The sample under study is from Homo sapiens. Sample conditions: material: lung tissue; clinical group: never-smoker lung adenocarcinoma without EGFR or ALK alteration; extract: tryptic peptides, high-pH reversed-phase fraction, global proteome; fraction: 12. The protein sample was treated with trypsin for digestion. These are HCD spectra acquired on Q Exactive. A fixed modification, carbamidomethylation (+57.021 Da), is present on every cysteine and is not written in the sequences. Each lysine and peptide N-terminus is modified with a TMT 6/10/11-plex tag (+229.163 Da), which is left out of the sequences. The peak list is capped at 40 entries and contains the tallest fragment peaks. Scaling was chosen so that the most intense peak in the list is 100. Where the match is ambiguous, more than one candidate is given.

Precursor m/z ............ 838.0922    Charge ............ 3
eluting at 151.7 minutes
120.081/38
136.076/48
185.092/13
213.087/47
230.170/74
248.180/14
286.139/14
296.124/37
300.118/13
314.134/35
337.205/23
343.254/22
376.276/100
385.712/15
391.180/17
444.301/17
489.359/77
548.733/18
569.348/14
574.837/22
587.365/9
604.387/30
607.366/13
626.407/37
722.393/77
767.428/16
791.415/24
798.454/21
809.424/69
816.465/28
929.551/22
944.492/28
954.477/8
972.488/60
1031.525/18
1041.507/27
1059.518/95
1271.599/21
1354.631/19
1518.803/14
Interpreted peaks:
- y1 +K, 376.28
- y2 +L, 489.36
- y3 +D, 604.39
- b1 +L, 343.25
- b2 +T, 444.30
- b3 +Y, 607.37
- b4 +D, 722.39
- b5 +S, 809.42
- b6 +Y, 972.49
- b7 +S, 1059.52
- b9 +PD, 1271.60
- y3-NH3, 587.37
- y5-CH4SO, 816.47
- y6-CH4SO, 929.55
- b5-H2O, 791.42
- b6-H2O, 954.48
- b7-H2O, 1041.51
- b10-H2O, 1354.63
- a6, 944.49
- a7, 1031.53
- int. SP, 185.09
- int. PD, 213.09
- int. PDT-H2O, 296.12
- int. SPD, 300.12
- int. PDT, 314.13
- imm(F), 120.08
- imm(Y), 136.08
- cleaved tag, 230.17
Best match: LTYDSYSPDTFLEM[Oxidation]DLK (99%)
Mods: oxidation on M14
Chemical formula: C108[13C]8H176N20[15N]2O37S
Mass error: +2.0 ppm
Explained intensity: 83%
Protein match: Alpha-mannosidase 2 (MAN2A1, Q16706)
Observed mass: 2511.255 Da
Order taken from the database: P8-D9, T10-M14